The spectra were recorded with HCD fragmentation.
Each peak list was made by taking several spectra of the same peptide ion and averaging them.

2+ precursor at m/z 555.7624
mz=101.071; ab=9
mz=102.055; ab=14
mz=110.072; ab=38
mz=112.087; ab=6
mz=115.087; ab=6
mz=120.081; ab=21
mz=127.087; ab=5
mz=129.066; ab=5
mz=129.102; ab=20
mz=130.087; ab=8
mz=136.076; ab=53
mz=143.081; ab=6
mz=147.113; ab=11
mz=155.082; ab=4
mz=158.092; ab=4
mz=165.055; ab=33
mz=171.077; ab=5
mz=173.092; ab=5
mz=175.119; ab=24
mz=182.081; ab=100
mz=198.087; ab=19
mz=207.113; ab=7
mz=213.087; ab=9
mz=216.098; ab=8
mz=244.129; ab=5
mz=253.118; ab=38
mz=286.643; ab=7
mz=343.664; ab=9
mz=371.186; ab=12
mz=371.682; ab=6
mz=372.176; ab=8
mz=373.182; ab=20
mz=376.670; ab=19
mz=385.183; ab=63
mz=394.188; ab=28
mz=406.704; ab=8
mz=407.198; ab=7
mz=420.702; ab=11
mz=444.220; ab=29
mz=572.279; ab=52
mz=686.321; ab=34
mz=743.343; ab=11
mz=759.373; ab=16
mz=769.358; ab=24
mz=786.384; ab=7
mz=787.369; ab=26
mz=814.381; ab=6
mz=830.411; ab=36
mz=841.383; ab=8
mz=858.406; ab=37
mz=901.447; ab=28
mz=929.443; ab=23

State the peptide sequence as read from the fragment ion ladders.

The neutral mass is 1109.510 Da for the 2+ precursor at m/z 555.7624.

b series, reading in from the N-terminus, initial value a proton (1.007):
b(n) 373.182: +372.175 = possibly W + W
b(n) 444.220: +71.038 = A
b(n) 572.279: +128.059 = Q
b(n) 686.321: +114.042 = N
b(n) 787.369: +101.048 = T
b(n) 858.406: +71.037 = A
b(n) 929.443: +71.037 = A
Step from the final b ion to the whole peptide (MH+ - H2O): 163.06 = Y

Reading, N- to C-terminus: <gap 372.175>AQNTAAY (unresolved stretches are given as masses).

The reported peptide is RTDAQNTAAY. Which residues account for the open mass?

The gap of 372.175 is RTD, calculated 372.176.
The peptide's calculated mass is 1109.510 Da.

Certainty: 99%
Peak assignments: 101.071 = imm. Q | 112.087 = imm. R-NH3 | 115.087 = internal AA-CO | 136.076 = imm. Y | 143.081 = internal AA | 155.082 = internal TA-H2O | 173.092 = internal TA | 182.081 = y1 | 198.087 = internal NT-H2O | 216.098 = internal NT | 244.129 = internal TAA | 253.118 = y2 | 286.643 = b5++ | 343.664 = b6++ | 373.182 = b3 | 385.183 = b7-H2O++ | 394.188 = b7++ | 407.198 = y4-H2O | 420.702 = b8-H2O++ | 444.220 = b4 | 572.279 = b5 | 686.321 = b6 | 759.373 = a7 | 769.358 = b7-H2O | 787.369 = b7 | 830.411 = a8 | 841.383 = b8-NH3 | 858.406 = b8 | 901.447 = a9 | 929.443 = b9